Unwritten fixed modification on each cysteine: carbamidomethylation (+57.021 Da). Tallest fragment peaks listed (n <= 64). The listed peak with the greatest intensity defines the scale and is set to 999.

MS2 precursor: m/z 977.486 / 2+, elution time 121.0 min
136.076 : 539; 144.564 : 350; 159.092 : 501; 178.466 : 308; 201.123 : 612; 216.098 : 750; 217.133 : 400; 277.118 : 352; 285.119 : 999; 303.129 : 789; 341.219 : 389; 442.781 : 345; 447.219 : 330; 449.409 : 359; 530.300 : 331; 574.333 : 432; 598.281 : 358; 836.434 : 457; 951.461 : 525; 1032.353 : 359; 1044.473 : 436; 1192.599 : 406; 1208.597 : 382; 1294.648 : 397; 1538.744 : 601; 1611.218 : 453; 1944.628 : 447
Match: TNSISSATLQDFDWQLK
Certainty: 90%
Modified residues: none; Chemical formula: C86H132N22O30; Explained intensity: 48%; Cleavages seen: 7 of 16; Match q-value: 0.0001; Taxon: Dicentrarchus labrax; Measured neutral mass: 1952.957 Da
Ions assigned:
136.076 : 539 none; 144.564 : 350 none; 159.092 : 501 imm. W; 178.466 : 308 none; 201.123 : 612 internal SI; 216.098 : 750 b2; 217.133 : 400 none; 277.118 : 352 none; 285.119 : 999 b3-H2O; 303.129 : 789 b3; 341.219 : 389 none; 442.781 : 345 none; 447.219 : 330 none; 449.409 : 359 none; 530.300 : 331 none; 574.333 : 432 y4; 598.281 : 358 none; 836.434 : 457 y6; 951.461 : 525 y7; 1032.353 : 359 none; 1044.473 : 436 none; 1192.599 : 406 y9; 1208.597 : 382 none; 1294.648 : 397 none; 1538.744 : 601 y13; 1611.218 : 453 none; 1944.628 : 447 none

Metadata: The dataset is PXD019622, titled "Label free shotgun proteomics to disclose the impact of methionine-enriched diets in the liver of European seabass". The biological material was derived from Dicentrarchus labrax. Sample details: material: liver; time: 85 days of feeding. The digestion used trypsin. The instrument in this experiment was Q Exactive.